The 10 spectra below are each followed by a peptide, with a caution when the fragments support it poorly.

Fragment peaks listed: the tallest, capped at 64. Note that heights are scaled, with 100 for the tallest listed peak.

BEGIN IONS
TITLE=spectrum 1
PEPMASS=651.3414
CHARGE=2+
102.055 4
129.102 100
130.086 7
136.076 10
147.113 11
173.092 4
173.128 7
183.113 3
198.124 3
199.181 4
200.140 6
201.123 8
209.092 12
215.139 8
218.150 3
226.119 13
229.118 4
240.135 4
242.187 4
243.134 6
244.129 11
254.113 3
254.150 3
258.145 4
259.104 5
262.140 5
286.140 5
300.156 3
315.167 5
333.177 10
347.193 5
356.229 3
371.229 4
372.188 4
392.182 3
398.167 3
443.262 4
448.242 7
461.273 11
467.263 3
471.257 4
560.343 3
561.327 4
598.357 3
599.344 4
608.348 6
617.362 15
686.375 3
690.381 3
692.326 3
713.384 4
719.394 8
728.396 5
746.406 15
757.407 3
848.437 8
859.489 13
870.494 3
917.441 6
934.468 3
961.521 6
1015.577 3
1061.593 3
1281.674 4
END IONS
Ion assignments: none made
Sequence: no reliable match
Precursor neutral mass: 1300.668 Da

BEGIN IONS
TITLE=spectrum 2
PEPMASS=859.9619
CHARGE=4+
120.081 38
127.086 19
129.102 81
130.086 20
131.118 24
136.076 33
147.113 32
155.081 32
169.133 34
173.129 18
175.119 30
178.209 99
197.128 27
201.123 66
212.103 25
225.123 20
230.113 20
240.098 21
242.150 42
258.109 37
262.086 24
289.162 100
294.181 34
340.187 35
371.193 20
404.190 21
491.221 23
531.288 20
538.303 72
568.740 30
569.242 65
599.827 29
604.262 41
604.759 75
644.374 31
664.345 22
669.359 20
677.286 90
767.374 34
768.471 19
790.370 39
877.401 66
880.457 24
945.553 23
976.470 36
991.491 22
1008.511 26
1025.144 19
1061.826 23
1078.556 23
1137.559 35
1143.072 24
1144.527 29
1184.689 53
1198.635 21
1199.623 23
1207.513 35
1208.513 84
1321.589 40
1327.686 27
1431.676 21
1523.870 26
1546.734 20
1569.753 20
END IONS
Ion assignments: none made
Sequence: no peptide assigned
Precursor neutral mass: 3435.818 Da

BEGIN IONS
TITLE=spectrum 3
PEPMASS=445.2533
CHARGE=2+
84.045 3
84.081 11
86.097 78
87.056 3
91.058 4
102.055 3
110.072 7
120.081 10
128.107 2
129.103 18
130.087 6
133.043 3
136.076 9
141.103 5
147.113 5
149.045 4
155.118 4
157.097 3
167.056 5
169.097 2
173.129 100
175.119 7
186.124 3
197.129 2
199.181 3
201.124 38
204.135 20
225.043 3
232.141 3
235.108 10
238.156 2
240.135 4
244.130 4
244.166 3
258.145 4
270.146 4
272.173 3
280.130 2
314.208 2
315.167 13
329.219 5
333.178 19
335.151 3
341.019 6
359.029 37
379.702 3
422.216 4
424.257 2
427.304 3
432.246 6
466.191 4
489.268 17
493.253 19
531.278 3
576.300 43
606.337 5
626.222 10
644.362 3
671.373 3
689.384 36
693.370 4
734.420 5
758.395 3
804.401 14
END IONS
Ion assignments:
147.11: y1
204.14: y2
576.30: y5
689.38: y6
201.12: b2
314.21: b3
129.10: y1-H2O
130.09: y1-NH3
186.12: y2-H2O
671.37: y6-H2O
173.13: a2
240.14: int EK-H2O
244.13: int KN[Deamidated]
258.15: int EK
84.05: Imm-E-H2O
84.08: Imm-K-NH3
86.10: Imm-L/I
102.06: Imm-E
Sequence: ISIEKN[Deamidated]GK - 0.98
Precursor neutral mass: 888.492 Da

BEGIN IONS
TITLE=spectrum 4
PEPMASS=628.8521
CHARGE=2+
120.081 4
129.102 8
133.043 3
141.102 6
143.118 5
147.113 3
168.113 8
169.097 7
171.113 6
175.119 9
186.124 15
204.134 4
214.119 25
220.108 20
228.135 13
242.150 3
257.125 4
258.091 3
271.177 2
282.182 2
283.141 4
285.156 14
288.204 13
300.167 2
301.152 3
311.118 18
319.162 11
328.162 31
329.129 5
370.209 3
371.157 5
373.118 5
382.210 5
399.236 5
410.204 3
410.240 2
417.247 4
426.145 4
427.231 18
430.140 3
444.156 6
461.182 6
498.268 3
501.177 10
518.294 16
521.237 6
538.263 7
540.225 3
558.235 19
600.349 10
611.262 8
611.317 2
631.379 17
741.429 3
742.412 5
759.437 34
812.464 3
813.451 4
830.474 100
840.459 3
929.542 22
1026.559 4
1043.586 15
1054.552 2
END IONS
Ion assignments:
175.12: y1
288.20: y2
417.25: y3
518.29: y4
631.38: y5
759.44: y6
830.47: y7
929.54: y8
1043.59: y9
271.18: y2-NH3
399.24: y3-H2O
741.43: y6-H2O
742.41: y6-NH3
812.46: y7-H2O
813.45: y7-NH3
1026.56: y9-NH3
143.12: int VA-CO
171.11: int VA
186.12: int NV-CO
214.12: int NV
228.14: int LN
242.15: int QL
285.16: int NVA
Sequence: [Acetyl]-GLNVAQLTELR at M+1 - 0.50; or [Acetyl]-GLN[Deamidated]VAQLTELR - 0.35
Precursor neutral mass: 1255.690 Da (M+1 peak)

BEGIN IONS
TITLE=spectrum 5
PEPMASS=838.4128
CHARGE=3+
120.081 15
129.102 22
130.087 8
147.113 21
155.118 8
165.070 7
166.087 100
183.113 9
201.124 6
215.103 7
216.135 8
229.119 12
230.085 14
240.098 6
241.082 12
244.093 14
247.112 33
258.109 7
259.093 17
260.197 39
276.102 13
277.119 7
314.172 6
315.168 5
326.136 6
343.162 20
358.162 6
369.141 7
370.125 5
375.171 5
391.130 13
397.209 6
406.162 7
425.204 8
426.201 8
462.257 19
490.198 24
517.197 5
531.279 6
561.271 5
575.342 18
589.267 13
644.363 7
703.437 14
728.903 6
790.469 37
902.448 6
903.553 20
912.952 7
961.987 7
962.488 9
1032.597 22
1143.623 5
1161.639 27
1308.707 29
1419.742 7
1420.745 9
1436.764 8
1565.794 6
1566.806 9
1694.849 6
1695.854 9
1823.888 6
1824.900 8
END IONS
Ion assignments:
147.11: y1
260.20: y2
462.26: y4
575.34: y5
703.44: y6
790.47: y7
903.55: y8
1032.60: y9
1161.64: y10
1308.71: y11
1436.76: y12
1694.85: y14
1823.89: y15
961.99: y16++
247.11: b2
375.17: b3
490.20: b4
589.27: b5
129.10: y1-H2O
130.09: y1-NH3
1143.62: y10-H2O
1419.74: y12-NH3
183.11: b2-CH4SO
426.20: b4-CH4SO
561.27: a5
201.12: int IS
215.10: int DV
216.14: int SK
229.12: int VE
240.10: int EQ-H2O
241.08: int EE-H2O
244.09: int QD
258.11: int EQ
259.09: int EE
276.10: int M[Oxidation]Q
277.12: int FE
314.17: int DVV
343.16: int QDV
358.16: int VEE
391.13: int M[Oxidation]QD
406.16: int FEE
120.08: Imm-F
962.49: y16++ isotope
1420.75: y12-NH3 isotope
1695.85: y14 isotope
1824.90: y15 isotope
Sequence: VM[Oxidation]QDVVEEEQFEEISKISDLK at M+2 - 0.99
Precursor neutral mass: 2512.217 Da (M+2 peak)

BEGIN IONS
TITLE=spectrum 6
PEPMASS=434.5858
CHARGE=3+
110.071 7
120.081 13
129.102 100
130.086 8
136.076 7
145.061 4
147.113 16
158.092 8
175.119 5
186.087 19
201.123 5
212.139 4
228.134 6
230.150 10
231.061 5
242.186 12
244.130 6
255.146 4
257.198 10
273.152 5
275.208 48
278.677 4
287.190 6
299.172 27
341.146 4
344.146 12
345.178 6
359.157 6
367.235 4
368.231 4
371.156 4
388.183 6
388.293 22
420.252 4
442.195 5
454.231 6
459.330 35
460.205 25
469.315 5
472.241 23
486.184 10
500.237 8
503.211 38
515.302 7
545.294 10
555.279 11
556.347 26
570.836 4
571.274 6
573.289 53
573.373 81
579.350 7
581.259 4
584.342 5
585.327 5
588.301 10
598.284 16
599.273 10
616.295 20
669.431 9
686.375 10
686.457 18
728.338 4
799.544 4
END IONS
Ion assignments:
147.11: y1
275.21: y2
388.29: y3
459.33: y4
573.37: y5
287.19: y5++
686.46: y6
799.54: y7
515.30: y9++
579.35: y10++
129.10: y1-H2O
130.09: y1-NH3
257.20: y2-H2O
556.35: y5-NH3
278.68: y5-NH3++
669.43: y6-NH3
570.84: y10-NH3++
299.17: int LNA
344.15: int DDL
359.16: int KDD
472.24: int KDDL
Sequence: [Acetyl]-TKDDLLNAIKK at M+1 - 0.99
Precursor neutral mass: 1300.736 Da (M+1 peak)

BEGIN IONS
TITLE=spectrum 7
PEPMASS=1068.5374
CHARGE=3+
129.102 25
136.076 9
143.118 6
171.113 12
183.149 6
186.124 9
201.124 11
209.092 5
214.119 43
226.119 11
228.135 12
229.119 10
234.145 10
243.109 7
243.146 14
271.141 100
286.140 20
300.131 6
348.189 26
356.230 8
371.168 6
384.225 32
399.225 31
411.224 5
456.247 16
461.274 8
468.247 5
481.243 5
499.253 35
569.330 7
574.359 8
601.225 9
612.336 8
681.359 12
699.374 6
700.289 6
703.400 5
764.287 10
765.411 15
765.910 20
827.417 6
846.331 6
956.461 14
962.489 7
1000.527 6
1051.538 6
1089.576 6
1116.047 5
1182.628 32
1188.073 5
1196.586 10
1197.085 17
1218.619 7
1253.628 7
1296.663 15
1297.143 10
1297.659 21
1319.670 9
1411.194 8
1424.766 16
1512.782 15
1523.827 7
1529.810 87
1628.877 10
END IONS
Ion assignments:
234.15: y2
348.19: y3
461.27: y4
574.36: y5
703.40: y6
481.24: y8++
1218.62: y10
1319.67: y11
1529.81: y13
765.41: y13++
1628.88: y14
1000.53: y18++
1197.09: y21++
1253.63: y22++
1297.14: y23++
1411.19: y25++
1512.78: y13-NH3
1188.07: y21-H2O++
286.14: int GLD
356.23: int INK
399.23: int LGLD
569.33: int PLTEK
136.08: Imm-Y
765.91: y13++ isotope
1297.66: y23++ isotope
Sequence: [Acetyl]-GLGLDLSIYDDAGN[Deamidated]QVPLTEKEEELINKS - 0.85; or [Acetyl]-GLGLDLSIYDDAGNQ[Deamidated]VPLTEKEEELINKS - 0.10; or [Acetyl]-GLGLDLSIYDDAGNQVPLTEKEEELINKS at M+1 - 0.05
Precursor neutral mass: 3202.590 Da

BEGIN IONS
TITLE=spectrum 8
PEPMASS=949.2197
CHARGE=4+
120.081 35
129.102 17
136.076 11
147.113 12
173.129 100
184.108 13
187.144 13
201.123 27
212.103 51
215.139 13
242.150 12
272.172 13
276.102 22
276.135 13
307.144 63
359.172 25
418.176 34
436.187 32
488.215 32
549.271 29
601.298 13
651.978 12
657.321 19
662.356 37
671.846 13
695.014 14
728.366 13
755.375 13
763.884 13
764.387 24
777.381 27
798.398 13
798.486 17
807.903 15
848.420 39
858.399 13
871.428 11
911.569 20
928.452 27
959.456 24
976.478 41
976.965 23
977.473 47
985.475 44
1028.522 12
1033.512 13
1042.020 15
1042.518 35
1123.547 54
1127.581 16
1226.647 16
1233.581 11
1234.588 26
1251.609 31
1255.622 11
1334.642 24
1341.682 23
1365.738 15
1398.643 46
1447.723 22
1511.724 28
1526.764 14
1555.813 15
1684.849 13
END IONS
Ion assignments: none made
Sequence: not identified
Precursor neutral mass: 3792.850 Da

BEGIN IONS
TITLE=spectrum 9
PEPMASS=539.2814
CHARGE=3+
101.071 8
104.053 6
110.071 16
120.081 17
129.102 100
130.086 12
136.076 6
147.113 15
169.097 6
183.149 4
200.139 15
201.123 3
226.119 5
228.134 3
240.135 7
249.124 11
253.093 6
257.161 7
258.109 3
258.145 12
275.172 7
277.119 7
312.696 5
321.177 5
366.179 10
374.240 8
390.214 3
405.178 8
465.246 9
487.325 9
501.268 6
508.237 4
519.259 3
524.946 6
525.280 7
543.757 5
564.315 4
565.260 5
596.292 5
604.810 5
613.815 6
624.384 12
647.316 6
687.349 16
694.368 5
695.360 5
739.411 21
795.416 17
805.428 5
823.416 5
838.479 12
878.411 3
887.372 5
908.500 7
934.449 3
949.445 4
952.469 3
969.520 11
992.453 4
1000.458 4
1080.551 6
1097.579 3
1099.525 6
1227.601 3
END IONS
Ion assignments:
147.11: y1
275.17: y2
374.24: y3
487.33: y4
624.38: y5
312.70: y5++
739.41: y6
838.48: y7
969.52: y8
1097.58: y9
613.82: y10++
687.35: y11++
501.27: y12+++
129.10: y1-H2O
130.09: y1-NH3
257.16: y2-H2O
258.15: y2-NH3
1080.55: y9-NH3
604.81: y10-H2O++
366.18: int DHL
405.18: int FEQ
465.25: int VDHL
101.07: Imm-Q
104.05: Imm-M
110.07: Imm-H
120.08: Imm-F
Sequence: [Acetyl]-AKFEQMVDHLVQK at M+1 - 0.99
Precursor neutral mass: 1614.822 Da (M+1 peak)

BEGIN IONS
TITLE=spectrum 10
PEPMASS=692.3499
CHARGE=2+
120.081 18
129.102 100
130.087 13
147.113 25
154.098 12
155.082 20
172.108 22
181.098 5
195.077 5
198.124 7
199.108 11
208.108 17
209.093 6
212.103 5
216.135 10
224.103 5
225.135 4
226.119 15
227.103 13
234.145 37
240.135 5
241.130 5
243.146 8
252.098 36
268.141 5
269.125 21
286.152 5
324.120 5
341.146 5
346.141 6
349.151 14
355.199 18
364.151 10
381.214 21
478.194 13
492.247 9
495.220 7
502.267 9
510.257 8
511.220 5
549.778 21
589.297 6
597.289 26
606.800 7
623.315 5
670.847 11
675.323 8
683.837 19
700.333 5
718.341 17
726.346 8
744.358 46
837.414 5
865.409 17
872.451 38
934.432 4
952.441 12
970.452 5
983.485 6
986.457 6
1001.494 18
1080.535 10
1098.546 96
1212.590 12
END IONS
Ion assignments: none made
Sequence: unassigned
Precursor neutral mass: 1382.685 Da

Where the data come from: The analysed material came from Borreliella burgdorferi.